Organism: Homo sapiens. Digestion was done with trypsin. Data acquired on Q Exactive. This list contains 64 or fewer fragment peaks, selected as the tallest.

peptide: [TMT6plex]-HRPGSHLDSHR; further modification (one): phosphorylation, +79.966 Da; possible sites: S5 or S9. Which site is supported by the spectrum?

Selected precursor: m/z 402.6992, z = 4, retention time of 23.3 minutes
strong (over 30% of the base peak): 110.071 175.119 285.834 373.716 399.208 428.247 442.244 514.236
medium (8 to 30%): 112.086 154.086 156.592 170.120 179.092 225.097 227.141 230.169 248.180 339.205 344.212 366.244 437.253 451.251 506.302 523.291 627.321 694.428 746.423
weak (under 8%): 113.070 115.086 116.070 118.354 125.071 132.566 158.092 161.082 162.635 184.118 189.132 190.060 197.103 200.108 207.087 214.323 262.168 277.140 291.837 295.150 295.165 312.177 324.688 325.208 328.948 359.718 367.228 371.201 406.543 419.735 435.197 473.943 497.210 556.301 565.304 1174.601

Modification site S5, peptide [TMT6plex]-HRPGS[Phospho]HLDSHR. There is a fit between y_3 at 399.208, y_4 at 514.236 and y_5 at 627.321 and S5, and none between y_3 at 399.208, y_4 at 514.236 and y_5 at 627.321 and S9.

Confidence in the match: 0.99
Fragment assignments:
imm(H) 110.07
imm(R-NH3) 112.09
y_2++ 156.59
y_1-NH3 158.09
y_1 175.12
b_1++ 184.12
SH-CO internal 197.10
y_3++ 200.11
SH-H2O internal 207.09
SH internal 225.10
cleaved tag 230.17
b_2++ 262.17
y_2-NH3 295.15
y_2 312.18
b_4++ 339.21
b_1 367.23
b_5-H3PO4++ 373.72
y_3 399.21
b_6-H3PO4++ 442.24
y_4-NH3 497.21
b_2-NH3 506.30
y_4 514.24
b_8-H3PO4++ 556.30
y_5 627.32
b_5-H3PO4 746.42